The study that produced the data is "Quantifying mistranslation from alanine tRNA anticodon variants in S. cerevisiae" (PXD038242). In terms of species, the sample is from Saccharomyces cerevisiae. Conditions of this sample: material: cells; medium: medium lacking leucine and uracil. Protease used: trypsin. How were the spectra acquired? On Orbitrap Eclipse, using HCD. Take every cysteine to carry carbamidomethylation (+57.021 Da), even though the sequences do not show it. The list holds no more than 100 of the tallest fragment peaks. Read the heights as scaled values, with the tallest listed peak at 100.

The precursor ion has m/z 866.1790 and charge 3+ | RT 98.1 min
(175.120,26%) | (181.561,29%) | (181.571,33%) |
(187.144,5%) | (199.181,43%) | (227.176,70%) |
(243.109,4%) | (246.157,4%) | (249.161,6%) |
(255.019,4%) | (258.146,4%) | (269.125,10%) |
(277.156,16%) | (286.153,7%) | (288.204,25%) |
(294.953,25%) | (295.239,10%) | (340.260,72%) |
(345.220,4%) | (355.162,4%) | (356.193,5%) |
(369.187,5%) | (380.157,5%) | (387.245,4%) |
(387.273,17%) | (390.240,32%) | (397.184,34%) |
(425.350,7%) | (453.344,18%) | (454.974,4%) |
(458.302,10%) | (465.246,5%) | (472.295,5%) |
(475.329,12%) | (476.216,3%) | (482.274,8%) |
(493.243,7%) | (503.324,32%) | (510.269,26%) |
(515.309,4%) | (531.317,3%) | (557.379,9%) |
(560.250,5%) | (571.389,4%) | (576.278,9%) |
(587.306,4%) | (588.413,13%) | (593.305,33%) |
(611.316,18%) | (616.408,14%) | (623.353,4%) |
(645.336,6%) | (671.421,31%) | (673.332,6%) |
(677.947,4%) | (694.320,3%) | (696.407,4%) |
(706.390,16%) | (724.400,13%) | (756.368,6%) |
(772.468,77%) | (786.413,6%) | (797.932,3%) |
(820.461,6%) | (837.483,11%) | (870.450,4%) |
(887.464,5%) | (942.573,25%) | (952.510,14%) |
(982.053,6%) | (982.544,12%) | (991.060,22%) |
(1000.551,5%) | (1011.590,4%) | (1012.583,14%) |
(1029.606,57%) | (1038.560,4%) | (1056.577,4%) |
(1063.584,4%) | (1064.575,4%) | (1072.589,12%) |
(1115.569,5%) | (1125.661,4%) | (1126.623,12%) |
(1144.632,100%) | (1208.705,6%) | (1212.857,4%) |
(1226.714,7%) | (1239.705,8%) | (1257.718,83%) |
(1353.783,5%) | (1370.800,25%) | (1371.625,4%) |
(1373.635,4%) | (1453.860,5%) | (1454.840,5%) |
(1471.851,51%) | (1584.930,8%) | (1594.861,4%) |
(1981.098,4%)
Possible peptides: {"LLLLYPGNQITILDSK[Acetyl]TNK[Acetyl]VLR": "90%"}
Molecular formula: C119H202N30O34
Calculated monoisotopic mass: 2595.5000 Da
Backbone bonds with an ion: 17 of 21
Source protein: Pre-mRNA-processing factor 19 (PRP19, P32523)
Position in protein: 257-278
Taxon: Saccharomyces cerevisiae
Precursor neutral mass: 2595.515 Da
Order not fixed by the main ion series: P6-Q9
Fragment matches: y1 = 175.120; y2 = 288.204; y3 = 387.273; y4 = 557.379; y5 = 671.421; y6 = 772.468; y7 = 942.573; y8 = 1029.606; y8 2+ = 515.309; y9 = 1144.632; y10 = 1257.718; y11 = 1370.800; y12 = 1471.851; y13 = 1584.930; y17 = 1981.098; y17 2+ = 991.060; y18 2+ = 1072.589; b2 = 227.176; b3 = 340.260; b4 = 453.344; b5 = 616.408; b9 = 1012.583; b10 = 1125.661; b11 = 1226.714; y8-H2O = 1011.590; y9-H2O = 1126.623; y10-H2O = 1239.705; y11-NH3 = 1353.783; y17-H2O 2+ = 982.053; y17-NH3 2+ = 982.544; y18-H2O 2+ = 1063.584; b11-H2O = 1208.705; a2 = 199.181; a4 = 425.350; a5 = 588.413; internal NQ = 243.109; internal LY-CO = 249.161; internal SK[Acetyl] = 258.146; internal PGN = 269.125; internal LY = 277.156; internal NQI = 356.193; internal LLY = 390.240; internal PGNQ = 397.184; internal LLLY = 503.324; internal PGNQI = 510.269; internal PGNQIT = 611.316